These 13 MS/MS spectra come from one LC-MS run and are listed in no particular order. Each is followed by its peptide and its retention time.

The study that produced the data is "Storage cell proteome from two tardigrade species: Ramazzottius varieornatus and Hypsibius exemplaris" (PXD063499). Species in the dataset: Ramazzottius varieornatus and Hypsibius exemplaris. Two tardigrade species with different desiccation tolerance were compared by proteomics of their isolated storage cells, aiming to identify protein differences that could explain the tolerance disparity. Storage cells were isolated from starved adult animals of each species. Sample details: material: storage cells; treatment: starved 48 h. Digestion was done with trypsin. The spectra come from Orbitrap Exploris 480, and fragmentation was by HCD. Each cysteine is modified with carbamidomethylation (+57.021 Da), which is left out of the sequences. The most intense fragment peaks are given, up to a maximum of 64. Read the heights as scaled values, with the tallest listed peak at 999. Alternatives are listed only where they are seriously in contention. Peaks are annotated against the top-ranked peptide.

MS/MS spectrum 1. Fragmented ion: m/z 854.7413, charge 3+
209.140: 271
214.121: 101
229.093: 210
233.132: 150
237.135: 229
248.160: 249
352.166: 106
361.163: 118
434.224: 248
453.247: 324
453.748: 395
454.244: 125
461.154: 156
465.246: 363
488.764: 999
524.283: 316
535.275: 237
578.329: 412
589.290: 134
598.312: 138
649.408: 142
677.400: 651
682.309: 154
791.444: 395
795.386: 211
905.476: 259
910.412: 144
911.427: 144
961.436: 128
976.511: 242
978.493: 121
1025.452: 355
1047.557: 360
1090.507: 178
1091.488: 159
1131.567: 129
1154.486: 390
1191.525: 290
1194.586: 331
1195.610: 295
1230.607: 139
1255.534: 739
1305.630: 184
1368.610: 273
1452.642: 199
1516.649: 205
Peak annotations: y2 at 248.160; y4 at 434.224; y5 at 535.275; y6 at 682.309; y7 at 795.386; y8 at 910.412; y9 at 1025.452; y10 at 1154.486; y11 at 1255.534; y12 at 1368.610; b2 at 237.135; b3 at 352.166; b4 at 465.246; b5 at 578.329; b6 at 677.400; b7 at 791.444; b8 at 905.476; b8(2+) at 453.247; b9 at 976.511; b9(2+) at 488.764; b10 at 1047.557; b10(2+) at 524.283; b11 at 1194.586; b11-NH3(2+) at 589.290; a2 at 209.140; internal-NN at 229.093; internal-TEDD at 461.154
Peptide: HVDILVNNAAM[+15.9949]LTEDDLM[+15.9949]TGETK
How sure: 0.99
Could also be: none
Recorded at 87.3 min

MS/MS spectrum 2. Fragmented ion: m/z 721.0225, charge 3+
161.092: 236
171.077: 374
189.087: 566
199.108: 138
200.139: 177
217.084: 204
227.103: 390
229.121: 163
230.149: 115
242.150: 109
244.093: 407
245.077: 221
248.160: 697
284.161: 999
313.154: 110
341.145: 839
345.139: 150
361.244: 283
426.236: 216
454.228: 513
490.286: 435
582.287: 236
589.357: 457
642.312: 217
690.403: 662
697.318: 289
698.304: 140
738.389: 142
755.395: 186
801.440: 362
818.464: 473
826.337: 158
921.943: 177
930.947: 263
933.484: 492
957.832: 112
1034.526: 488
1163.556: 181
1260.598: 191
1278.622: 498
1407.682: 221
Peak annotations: y2 at 248.160; y3 at 361.244; y4 at 490.286; y5 at 589.357; y6 at 690.403; y7 at 818.464; y8 at 933.484; y9 at 1034.526; y10 at 1163.556; y10(2+) at 582.287; y11 at 1278.622; b2 at 189.087; b6 at 642.312; b7 at 755.395; y2-H2O at 230.149; y7-NH3 at 801.440; y11-H2O at 1260.598; y16-NH3(2+) at 921.943; b2-H2O at 171.077; b3-H2O at 284.161; a2 at 161.092; internal-PE-CO at 199.108; internal-PE at 227.103; internal-IQ at 242.150; internal-EN at 244.093; internal-DE at 245.077; internal-PEN at 341.145; internal-TDQ at 345.139; internal-LPEN at 454.228; internal-PENIQD at 697.318
Peptide: STLPENIQDETDQTVEITK
How sure: 0.99
Could also be: none
Recorded at 80.9 min

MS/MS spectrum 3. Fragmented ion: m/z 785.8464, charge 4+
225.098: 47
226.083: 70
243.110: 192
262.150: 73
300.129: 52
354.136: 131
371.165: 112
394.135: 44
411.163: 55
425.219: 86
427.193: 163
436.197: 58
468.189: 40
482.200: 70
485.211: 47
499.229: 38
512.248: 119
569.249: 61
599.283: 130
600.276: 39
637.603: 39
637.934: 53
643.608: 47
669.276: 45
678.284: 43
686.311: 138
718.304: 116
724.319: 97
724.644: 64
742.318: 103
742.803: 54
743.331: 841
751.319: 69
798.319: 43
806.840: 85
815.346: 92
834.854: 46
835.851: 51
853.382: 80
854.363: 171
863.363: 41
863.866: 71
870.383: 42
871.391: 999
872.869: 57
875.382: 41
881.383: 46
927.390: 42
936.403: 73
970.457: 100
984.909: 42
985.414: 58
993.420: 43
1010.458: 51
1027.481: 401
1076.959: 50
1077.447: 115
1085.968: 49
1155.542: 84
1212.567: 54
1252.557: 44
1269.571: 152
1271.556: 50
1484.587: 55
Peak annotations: y2 at 262.150; y3 at 425.219; y4 at 512.248; y5 at 599.283; y6 at 686.311; y7 at 743.331; y8 at 871.391; y8(2+) at 436.197; y9 at 970.457; y10 at 1027.481; y11 at 1155.542; y12 at 1212.567; y13 at 1269.571; y27(3+) at 881.383; b2 at 243.110; b3 at 371.165; b4 at 499.229; b14(2+) at 751.319; b15(2+) at 815.346; b18(2+) at 936.403; b20(2+) at 993.420; b22(2+) at 1085.968; b26(2+) at 1271.556; y6-NH3 at 669.276; y8-H2O at 853.382; y8-NH3 at 854.363; y8-H2O(2+) at 427.193; y10-NH3 at 1010.458; y13-NH3 at 1252.557; y18-H2O(2+) at 875.382; b2-H2O at 225.098; b2-NH3 at 226.083; b3-NH3 at 354.136; b4-NH3 at 482.200; b7-H2O at 742.318; b8-H2O at 870.383; b13-H2O(2+) at 678.284; b14-NH3 at 1484.587; b14-NH3(2+) at 742.803; b15-NH3(2+) at 806.840; b16-H2O(2+) at 834.854; b17-H2O(2+) at 863.363; b17-NH3(2+) at 863.866; b18-H2O(2+) at 927.390; b20-NH3(2+) at 984.909; b22-H2O(2+) at 1076.959; b22-NH3(2+) at 1077.447; internal-GGQG at 300.129; b20-NH3(2+) iso1 at 985.414
Peptide: QNQQSSSQHSSSSQQGGQGGQGVQGSSSYSR
How sure: 0.99
Could also be: none
Recorded at 21.5 min

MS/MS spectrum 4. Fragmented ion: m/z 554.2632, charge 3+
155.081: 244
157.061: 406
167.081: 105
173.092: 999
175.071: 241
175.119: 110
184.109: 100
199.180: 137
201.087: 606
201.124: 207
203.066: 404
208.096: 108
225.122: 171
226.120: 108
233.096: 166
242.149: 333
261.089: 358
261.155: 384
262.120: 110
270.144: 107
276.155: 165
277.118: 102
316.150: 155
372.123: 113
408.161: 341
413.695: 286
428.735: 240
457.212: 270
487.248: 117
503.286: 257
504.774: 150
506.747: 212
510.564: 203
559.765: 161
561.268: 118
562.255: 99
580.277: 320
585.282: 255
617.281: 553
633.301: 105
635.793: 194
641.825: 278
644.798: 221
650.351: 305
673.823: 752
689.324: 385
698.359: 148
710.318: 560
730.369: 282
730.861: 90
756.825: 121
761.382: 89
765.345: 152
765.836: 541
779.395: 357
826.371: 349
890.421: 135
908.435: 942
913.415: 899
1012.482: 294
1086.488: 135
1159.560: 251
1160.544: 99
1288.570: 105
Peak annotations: y1 at 175.119; y4 at 561.268; y5 at 689.324; y6 at 826.371; y6(2+) at 413.695; y7 at 913.415; y7(2+) at 457.212; y8 at 1012.482; y8(2+) at 506.747; y9 at 1159.560; y9(2+) at 580.277; y10 at 1288.570; y10(2+) at 644.798; y11(2+) at 710.318; b2 at 242.149; y3-NH3(2+) at 208.096; y10-H2O(2+) at 635.793; y12-H2O(2+) at 765.345; y12-NH3(2+) at 765.836; b2-NH3 at 225.122; b6-H2O at 730.369; internal-MEF at 408.161
Peptide: IQMEFVSHQEQER
How sure: 0.99
Could also be: none
Recorded at 51.1 min

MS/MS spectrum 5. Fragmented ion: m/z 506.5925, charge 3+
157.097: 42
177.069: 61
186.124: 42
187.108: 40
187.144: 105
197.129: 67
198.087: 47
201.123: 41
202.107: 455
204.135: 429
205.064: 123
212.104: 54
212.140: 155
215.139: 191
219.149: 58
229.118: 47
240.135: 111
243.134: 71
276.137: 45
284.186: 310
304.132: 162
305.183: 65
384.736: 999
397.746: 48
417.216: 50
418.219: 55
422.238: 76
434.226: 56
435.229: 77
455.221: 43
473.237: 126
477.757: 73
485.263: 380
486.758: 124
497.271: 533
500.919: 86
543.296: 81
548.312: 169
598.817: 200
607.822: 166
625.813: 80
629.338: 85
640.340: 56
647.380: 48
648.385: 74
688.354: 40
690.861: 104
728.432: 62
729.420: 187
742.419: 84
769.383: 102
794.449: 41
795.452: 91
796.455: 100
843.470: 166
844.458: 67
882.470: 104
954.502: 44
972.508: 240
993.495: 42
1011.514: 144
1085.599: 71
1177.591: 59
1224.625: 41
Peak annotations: y2 at 204.135; y5 at 473.237; y6 at 629.338; y7 at 742.419; y8 at 843.470; y8(2+) at 422.238; y9 at 972.508; y9(2+) at 486.758; y10 at 1085.599; y10(2+) at 543.296; y11(2+) at 607.822; b2 at 205.064; b3 at 304.132; y2-H2O at 186.124; y2-NH3 at 187.108; y5-H2O at 455.221; y9-H2O at 954.502; y9-H2O(2+) at 477.757; y11-H2O(2+) at 598.817; b3-CH4SO at 240.135; a2 at 177.069; a3 at 276.137; precursor-CH4SO(3+) at 485.263; precursor-NH3(3+) at 500.919
Peptide: M[+15.9949]GVEIETIRPGDGK
How sure: 0.99
Could also be: none
Recorded at 49.5 min

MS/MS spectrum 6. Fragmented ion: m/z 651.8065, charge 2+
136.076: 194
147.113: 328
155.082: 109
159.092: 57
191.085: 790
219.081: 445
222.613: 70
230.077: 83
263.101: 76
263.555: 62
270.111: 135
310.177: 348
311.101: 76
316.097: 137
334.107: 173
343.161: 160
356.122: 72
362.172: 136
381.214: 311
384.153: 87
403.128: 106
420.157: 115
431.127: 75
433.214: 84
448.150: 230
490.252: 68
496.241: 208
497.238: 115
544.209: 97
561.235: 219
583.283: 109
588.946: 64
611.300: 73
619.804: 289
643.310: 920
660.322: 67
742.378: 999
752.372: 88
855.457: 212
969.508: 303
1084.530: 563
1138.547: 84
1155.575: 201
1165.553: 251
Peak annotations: y1 at 147.113; y2 at 310.177; y3 at 381.214; y4 at 496.241; y5 at 643.310; y6 at 742.378; y7 at 855.457; y8 at 969.508; y9 at 1084.530; y10 at 1155.575; b2 at 219.081; b3 at 334.107; b4 at 448.150; b5 at 561.235; y10-NH3 at 1138.547; b2-CH4SO at 155.082; b3-CH4SO at 270.111; b3-H2O at 316.097; b4-CH4SO at 384.153; b4-NH3 at 431.127; b5-CH4SO at 497.238; b5-NH3 at 544.209; a2 at 191.085; a4 at 420.157; precursor-CH4SO(2+) at 619.804; internal-DN at 230.077; internal-FD at 263.101; internal-DNI at 343.161; internal-VFD at 362.172; imm Y at 136.076
Peptide: M[+15.9949]ADNIVFDAYK
How sure: 0.99
Could also be: none
Recorded at 73.9 min

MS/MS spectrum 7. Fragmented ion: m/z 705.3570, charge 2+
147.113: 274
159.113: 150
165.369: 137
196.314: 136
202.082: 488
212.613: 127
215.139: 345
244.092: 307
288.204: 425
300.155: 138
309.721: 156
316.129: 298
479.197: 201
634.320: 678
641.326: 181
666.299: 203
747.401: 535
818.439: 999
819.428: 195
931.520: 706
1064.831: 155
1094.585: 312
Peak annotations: y2 at 288.204; y6 at 634.320; y7 at 747.401; y8 at 818.439; y9 at 931.520; y10 at 1094.585; b2 at 202.082; b3 at 316.129; b4 at 479.197
Peptide: NSNYLAISGSDLR
How sure: 0.99
Could also be: none
Recorded at 71.7 min

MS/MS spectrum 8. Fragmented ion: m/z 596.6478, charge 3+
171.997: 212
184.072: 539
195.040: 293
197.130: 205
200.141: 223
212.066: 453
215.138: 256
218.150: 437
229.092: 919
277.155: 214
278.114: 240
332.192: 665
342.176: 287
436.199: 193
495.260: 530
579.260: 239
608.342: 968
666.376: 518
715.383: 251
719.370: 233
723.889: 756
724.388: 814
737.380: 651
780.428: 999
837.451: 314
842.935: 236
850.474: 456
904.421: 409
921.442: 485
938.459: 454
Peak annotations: y2 at 218.150; y3 at 332.192; y4 at 495.260; y5 at 608.342; y6 at 737.380; y7 at 850.474; y11(2+) at 666.376; y12(2+) at 723.889; y13(2+) at 780.428; y14(2+) at 837.451; b2 at 229.092; b3 at 342.176; b8 at 938.459; y2-H2O at 200.141; y6-H2O at 719.370; y12-NH3(2+) at 715.383; b2-NH3 at 212.066; b8-NH3 at 921.442; internal-PV at 197.130; internal-LY at 277.155; internal-YN at 278.114; y12(2+) iso1 at 724.388
Peptide: NNLDRPVELELYNAK
How sure: 0.98
Could also be: none
Recorded at 70.6 min

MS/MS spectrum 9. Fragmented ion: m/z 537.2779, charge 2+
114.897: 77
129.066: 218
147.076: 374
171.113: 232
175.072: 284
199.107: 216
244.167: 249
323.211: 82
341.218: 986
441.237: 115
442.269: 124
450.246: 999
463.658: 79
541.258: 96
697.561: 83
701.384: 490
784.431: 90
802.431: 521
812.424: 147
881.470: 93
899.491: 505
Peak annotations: y2 at 244.167; y3 at 341.218; y4 at 442.269; y7 at 701.384; y8 at 802.431; y9 at 899.491; y9(2+) at 450.246; b2 at 175.072; y3-H2O at 323.211; y8-H2O at 784.431; y9-H2O at 881.470; y9-H2O(2+) at 441.237; a2 at 147.076; internal-PT-CO at 171.113; internal-PT at 199.107
Peptide: SSPTSTATPPK
How sure: 0.99
Could also be: none
Recorded at 19.9 min

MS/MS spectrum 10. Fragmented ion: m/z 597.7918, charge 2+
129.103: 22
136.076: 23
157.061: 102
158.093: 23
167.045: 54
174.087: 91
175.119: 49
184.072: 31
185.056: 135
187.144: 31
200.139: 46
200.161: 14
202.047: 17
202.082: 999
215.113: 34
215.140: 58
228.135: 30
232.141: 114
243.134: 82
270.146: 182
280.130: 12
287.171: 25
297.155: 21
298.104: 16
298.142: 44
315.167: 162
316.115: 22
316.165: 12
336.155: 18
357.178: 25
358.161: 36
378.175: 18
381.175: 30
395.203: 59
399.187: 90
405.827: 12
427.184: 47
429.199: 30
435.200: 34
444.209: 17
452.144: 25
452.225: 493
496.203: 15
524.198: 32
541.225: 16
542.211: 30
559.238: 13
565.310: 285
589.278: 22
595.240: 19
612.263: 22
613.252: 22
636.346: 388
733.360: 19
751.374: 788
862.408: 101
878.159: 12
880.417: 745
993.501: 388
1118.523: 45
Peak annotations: y1 at 175.119; y2 at 232.141; y3 at 395.203; y4 at 452.225; y5 at 565.310; y6 at 636.346; y7 at 751.374; y8 at 880.417; y9 at 993.501; b2 at 202.082; b3 at 315.167; b4 at 444.209; b5 at 559.238; y1-NH3 at 158.093; y2-NH3 at 215.113; y3-NH3 at 378.175; y4-NH3 at 435.200; y7-H2O at 733.360; y8-H2O at 862.408; b2-H2O at 184.072; b2-NH3 at 185.056; b3-H2O at 297.155; b3-NH3 at 298.142; b4-NH3 at 427.184; b5-H2O at 541.225; b5-NH3 at 542.211; b6-H2O at 612.263; b6-NH3 at 613.252; a2 at 174.087; a3 at 287.171; precursor-NH3(2+) at 589.278; internal-NL-CO at 200.139; internal-LE-CO at 215.140; internal-NL at 228.135; internal-LE at 243.134; internal-EDA-H2O at 298.104; internal-EDA at 316.115; internal-NLE at 357.178; internal-LED at 358.161; internal-LEDA at 429.199; imm Y at 136.076
Peptide: SNLEDALGYGR
How sure: 0.99
Could also be: none
Recorded at 71.9 min

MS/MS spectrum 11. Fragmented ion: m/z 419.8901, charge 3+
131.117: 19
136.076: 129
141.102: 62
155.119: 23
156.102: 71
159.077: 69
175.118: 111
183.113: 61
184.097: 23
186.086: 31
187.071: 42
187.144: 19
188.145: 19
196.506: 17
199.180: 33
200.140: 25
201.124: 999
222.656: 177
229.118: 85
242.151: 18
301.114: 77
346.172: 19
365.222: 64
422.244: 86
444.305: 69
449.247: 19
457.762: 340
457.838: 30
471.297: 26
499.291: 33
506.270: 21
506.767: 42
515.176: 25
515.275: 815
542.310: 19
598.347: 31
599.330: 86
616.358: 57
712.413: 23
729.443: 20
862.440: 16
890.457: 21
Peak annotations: y1 at 175.118; y3 at 444.305; y3(2+) at 222.656; y5 at 616.358; y6 at 729.443; y6(2+) at 365.222; y7(2+) at 422.244; y8(2+) at 457.762; y9(2+) at 515.275; b2 at 229.118; y4-NH3 at 542.310; y5-H2O at 598.347; y5-NH3 at 599.330; y6-NH3 at 712.413; y8-NH3(2+) at 449.247; y9-H2O(2+) at 506.270; y9-NH3(2+) at 506.767; a2 at 201.124; internal-DA-CO at 159.077; internal-AN at 186.086; internal-DA at 187.071; internal-DAN at 301.114
Peptide: DIDANIGDIRR
How sure: 0.99
Could also be: none
Recorded at 57.3 min

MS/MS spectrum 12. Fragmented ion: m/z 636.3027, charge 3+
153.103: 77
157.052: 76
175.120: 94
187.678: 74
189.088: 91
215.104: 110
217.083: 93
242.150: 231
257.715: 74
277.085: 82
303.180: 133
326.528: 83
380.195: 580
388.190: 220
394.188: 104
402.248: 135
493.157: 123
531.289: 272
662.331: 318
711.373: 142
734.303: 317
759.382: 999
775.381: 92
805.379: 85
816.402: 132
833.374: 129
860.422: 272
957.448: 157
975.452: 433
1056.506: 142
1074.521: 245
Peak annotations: y1 at 175.120; y2 at 303.180; y3 at 402.248; y4 at 531.289; y5 at 662.331; y6 at 759.382; y6(2+) at 380.195; y7 at 860.422; y8 at 975.452; y9 at 1074.521; b2 at 242.150; b6 at 734.303; b7 at 833.374; y8-H2O at 957.448; y9-H2O at 1056.506; a7 at 805.379; internal-SE-CO at 189.088; internal-VD at 215.104; internal-SE at 217.083; internal-EM[+15.9949] at 277.085; internal-SEM[+15.9949]E at 493.157
Peptide: LQSEM[+15.9949]EVVDTPMEVQR
How sure: 0.99
Could also be: none
Recorded at 67.3 min

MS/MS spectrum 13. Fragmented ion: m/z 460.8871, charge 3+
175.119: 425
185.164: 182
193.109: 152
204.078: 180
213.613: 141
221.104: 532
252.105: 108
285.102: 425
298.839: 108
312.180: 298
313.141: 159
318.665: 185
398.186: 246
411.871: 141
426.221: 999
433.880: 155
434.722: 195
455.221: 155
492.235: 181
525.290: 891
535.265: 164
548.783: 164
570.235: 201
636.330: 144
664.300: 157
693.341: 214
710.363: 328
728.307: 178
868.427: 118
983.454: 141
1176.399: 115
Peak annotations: y1 at 175.119; y2 at 312.180; y3 at 426.221; y3(2+) at 213.613; y4 at 525.290; y6 at 710.363; y8 at 868.427; y8(2+) at 434.722; y9 at 983.454; y9(2+) at 492.235; y10(2+) at 548.783; y11(3+) at 411.871; b2 at 285.102; b3 at 398.186; b5 at 570.235; b7 at 728.307; y5-NH3 at 636.330; y5-NH3(2+) at 318.665; y6-NH3 at 693.341; b2-CH4SO at 221.104
Peptide: M[+15.9949]HIDGTGQVNHR
How sure: 0.99
Could also be: none
Recorded at 14.8 min